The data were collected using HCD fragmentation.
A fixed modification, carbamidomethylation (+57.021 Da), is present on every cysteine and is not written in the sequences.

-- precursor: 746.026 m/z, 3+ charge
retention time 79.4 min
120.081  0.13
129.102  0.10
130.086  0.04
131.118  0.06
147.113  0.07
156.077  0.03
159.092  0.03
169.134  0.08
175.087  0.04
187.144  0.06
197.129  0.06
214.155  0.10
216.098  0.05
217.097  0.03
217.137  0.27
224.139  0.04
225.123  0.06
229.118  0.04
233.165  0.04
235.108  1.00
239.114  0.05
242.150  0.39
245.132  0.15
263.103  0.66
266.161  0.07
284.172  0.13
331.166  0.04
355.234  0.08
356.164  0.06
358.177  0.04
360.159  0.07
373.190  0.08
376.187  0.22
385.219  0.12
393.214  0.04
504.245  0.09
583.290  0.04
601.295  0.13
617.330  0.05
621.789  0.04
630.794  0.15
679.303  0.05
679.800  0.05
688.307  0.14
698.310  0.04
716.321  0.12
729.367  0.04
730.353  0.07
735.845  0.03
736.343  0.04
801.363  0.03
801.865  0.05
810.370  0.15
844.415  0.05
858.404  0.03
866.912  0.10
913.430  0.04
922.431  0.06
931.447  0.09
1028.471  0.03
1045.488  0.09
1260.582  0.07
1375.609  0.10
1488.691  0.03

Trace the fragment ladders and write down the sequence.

The precursor at m/z 746.026 with charge 3+ has a neutral mass of 2235.056 Da.

The y series goes from the C-terminus, and its starting value is water plus a proton (19.018):
y1 147.113: +128.095 = K
y2 284.172: +137.059 = H
y3 385.219: +101.047 = T
y5 601.295: +216.076 = tentatively D + T, or E + S, order unknown
y6 716.321: +115.026 = D
y7 844.415: +128.094 = K
y8 931.447: +87.032 = S
y9 1045.488: +114.041 = N
y11 1260.582: +215.094 = tentatively N + T, or Q + S, order unknown
y12 1375.609: +115.027 = D
y13 1488.691: +113.082 = L/I
Beyond the last y ion, up to the whole peptide (MH+): 747.37 = unidentified residues

b series, read from the N-terminus, beginning at a proton (1.007):
b2 263.103: +262.096 = tentatively D + F, or M + M, order unknown
b3 376.187: +113.084 = L/I
b4 504.245: +128.058 = Q
b5 617.330: +113.085 = L/I

Joining the ladders at b 617.330 and y 1488.691: 131.05 = M

So far the sequence reads {262.096}LQLMLD{215.094}NSKD{216.076}THK, with masses in place of the unread parts. Mass does not tell L from I, so L stands for either.

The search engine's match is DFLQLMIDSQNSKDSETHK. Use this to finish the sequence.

262.096: DF, 262.095 by calculation
215.094: SQ, 215.091 by calculation
216.076: SE, 216.075 by calculation
Calculated mass 2235.048 Da; observed 2235.056 Da.

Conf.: very strong, 99%
Fragment matches: y1 at 147.113, y2 at 284.172, y3 at 385.219, y5 at 601.295, y6 at 716.321, y7 at 844.415, y8 at 931.447, y9 at 1045.488, y11 at 1260.582, y11(2+) at 630.794, y12 at 1375.609, y12(2+) at 688.307, y13 at 1488.691, y14(2+) at 810.370, y15(2+) at 866.912, b2 at 263.103, b3 at 376.187, b4 at 504.245, b5 at 617.330, y1-H2O at 129.102, y1-NH3 at 130.086, y2-H2O at 266.161, y6-H2O at 698.310, y8-H2O at 913.430, y9-NH3 at 1028.471, y11-H2O(2+) at 621.789, y12-H2O(2+) at 679.303, y12-NH3(2+) at 679.800, y13-H2O(2+) at 735.845, y13-NH3(2+) at 736.343, y14-H2O(2+) at 801.363, y14-NH3(2+) at 801.865, y15-NH3(2+) at 858.404, y16-NH3(2+) at 922.431, b3-H2O at 358.177, b6-H2O at 730.353, a2 at 235.108, internal LQ-CO at 214.155, internal SQ at 216.098, internal LM-CO at 217.137, internal ID at 229.118, internal TH at 239.114, internal LQ at 242.150, internal LM at 245.132, internal LQL at 355.234, internal MID at 360.159, internal QLM at 373.190, F immonium at 120.081